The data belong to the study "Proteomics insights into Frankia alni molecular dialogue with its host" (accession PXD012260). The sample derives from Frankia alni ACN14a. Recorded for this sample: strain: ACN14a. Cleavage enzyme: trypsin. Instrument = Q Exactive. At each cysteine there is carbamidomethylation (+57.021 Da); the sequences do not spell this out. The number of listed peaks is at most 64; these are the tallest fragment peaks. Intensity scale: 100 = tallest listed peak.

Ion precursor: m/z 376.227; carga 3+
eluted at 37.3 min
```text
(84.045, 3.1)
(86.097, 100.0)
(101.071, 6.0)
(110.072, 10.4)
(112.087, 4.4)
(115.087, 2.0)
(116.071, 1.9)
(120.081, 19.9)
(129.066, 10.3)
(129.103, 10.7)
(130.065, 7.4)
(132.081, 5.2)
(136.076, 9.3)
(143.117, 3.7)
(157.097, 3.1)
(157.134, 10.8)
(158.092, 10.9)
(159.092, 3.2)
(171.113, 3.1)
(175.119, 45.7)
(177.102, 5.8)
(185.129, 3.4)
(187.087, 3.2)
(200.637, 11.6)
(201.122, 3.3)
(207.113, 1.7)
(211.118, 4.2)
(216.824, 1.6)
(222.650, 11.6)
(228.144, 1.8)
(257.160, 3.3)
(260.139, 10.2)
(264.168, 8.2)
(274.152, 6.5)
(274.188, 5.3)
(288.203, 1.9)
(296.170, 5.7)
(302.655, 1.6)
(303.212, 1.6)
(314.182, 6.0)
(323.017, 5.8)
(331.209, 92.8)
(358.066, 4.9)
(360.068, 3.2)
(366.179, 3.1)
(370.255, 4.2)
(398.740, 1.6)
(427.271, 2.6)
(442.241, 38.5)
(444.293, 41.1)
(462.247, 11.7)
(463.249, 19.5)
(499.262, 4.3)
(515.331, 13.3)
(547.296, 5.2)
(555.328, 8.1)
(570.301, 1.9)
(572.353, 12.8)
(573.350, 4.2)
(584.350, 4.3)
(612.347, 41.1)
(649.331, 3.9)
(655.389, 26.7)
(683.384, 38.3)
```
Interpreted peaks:
175.119 → y1
274.188 → y2
331.209 → y3
444.293 → y4
222.650 → y4++
515.331 → y5
572.353 → y6
228.144 → b2
442.241 → b4
555.328 → b5
612.347 → b6
683.384 → b7
398.740 → b8++
158.092 → y1-NH3
257.160 → y2-NH3
314.182 → y3-NH3
427.271 → y4-NH3
211.118 → b2-NH3
584.350 → a6
655.389 → a7
101.071 → internal-GA-CO
129.066 → internal-GA
129.103 → internal-GV-CO
143.117 → internal-LG-CO
157.097 → internal-GV
157.134 → internal-AL-CO
171.113 → internal-LG
185.129 → internal-AL
86.097 → immonium L/I
112.087 → immonium R-NH3
Possible sequences:
1. ARVDLGALGVR	confident
Modified residues: none; Formula: C48H87N17O14; Calculated monoisotopic mass: 1125.6618 Da; Cleavages seen: 8 of 10; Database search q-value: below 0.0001; Source protein: NAD-dependent epimerase/dehydratase domain-containing protein (FRAAL6652, Q0RBB1); Precursor neutral mass: 1125.659 Da; Order not fixed by the main ion series: A1-R2, V3-D4